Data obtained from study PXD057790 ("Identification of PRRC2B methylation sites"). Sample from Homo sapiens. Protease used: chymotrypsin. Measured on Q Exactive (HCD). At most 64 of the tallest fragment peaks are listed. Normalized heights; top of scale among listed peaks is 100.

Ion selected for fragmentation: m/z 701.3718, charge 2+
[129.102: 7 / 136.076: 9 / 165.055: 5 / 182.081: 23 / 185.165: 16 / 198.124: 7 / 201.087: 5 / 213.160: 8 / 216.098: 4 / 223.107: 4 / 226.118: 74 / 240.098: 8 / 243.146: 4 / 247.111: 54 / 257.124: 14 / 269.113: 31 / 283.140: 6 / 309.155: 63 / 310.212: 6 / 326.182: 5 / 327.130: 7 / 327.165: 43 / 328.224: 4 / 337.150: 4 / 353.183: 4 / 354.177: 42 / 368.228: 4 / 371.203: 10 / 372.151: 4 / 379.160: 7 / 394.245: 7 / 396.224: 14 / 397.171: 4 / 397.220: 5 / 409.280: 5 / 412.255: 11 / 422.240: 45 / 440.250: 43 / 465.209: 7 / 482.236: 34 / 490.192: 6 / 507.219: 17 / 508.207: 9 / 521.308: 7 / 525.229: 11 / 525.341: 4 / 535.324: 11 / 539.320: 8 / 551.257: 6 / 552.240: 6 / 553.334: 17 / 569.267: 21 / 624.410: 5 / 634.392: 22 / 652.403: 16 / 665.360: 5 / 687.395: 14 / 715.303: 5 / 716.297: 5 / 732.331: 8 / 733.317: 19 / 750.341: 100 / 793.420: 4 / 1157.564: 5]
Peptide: LVPQTIPQQQSY
Confidence: 0.99
Intensity explained: 58%; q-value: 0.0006; Source protein: Protein PRRC2B (PRRC2B, Q5JSZ5); Location: 1939-1950; Taxon: Homo sapiens; Measured neutral mass: 1400.729 Da; Cleavage: one end was not made by the enzyme; Order not fixed by the main ion series: L1-V2, Q4-T5, P7-Q8
Assigned peaks:
ion	m/z
imm(Y)	136.08
y1	182.08
a2	185.17
b2	213.16
y2	269.11
PQT-H2O internal	309.16
b3	310.21
PQT internal	327.17
PQQ internal	354.18
y3-H2O	379.16
y3	397.17
PQTI internal	440.25
PQQQ internal	482.24
y4-H2O	507.22
y4-NH3	508.21
b5-H2O	521.31
y4	525.23
b5	539.32
PQQQS internal	569.27
a6	624.41
b6-H2O	634.39
b6	652.40
PQTIPQ internal	665.36
y6-H2O	732.33
y6-NH3	733.32
y6	750.34